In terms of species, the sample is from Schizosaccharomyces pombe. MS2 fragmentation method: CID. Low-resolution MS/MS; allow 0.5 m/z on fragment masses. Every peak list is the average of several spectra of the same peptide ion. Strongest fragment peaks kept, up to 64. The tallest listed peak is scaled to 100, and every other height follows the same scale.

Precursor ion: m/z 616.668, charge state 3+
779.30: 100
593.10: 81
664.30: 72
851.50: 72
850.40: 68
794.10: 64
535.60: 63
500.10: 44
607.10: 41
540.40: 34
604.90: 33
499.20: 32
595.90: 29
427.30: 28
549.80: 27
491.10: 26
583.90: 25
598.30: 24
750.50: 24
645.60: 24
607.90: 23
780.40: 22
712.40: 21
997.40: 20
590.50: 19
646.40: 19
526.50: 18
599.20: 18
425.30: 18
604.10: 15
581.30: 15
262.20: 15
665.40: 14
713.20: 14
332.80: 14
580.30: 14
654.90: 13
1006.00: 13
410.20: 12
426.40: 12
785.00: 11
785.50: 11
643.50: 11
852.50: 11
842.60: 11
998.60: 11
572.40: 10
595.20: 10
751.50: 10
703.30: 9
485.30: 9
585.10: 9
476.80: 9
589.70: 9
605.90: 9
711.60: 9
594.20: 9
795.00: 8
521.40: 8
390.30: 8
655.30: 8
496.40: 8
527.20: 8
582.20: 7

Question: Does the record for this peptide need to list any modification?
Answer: None to report.

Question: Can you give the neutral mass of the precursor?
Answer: Neutral mass = 3 × (m/z − 1.00728) = 1846.982 Da.

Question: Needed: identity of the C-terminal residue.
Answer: Lysine, symbol K.

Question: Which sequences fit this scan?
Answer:
  KQGLLPLTFADPAAYDK, 0.99

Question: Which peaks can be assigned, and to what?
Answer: y7 at 779.30, b11^2+ at 593.10, y6 at 664.30, b8 or b16^2+ at 851.50, y8 at 850.40, b15^2+ at 794.10, b10^2+ at 535.60, b9^2+ at 500.10, b5 at 540.40, y9^2+ at 499.20, b4 at 427.30, y10^2+ at 549.80, b7 at 750.50, y7 13C at 780.40, b14^2+ at 712.40, y9 at 997.40, b10-H2O^2+ at 526.50, y3 at 425.30, y2 at 262.20, y6 13C at 665.40, y6^2+ at 332.80, y12^2+ at 654.90, b4-NH3 at 410.20, b16-H2O^2+ at 842.60, b7 13C at 751.50, y13^2+ at 711.60, y7^2+ at 390.30, y4 at 496.40

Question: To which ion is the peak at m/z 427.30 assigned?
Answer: The peak at m/z 427.30 comes from b4, that is, the first 4 residues (KQGL), charge 1+.

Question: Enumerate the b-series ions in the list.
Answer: b4, b5, b7, b9, b10, b11, b14 and b15.

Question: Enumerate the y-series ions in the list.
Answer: y2, y3, y4, y6, y7, y8, y9, y10, y12 and y13.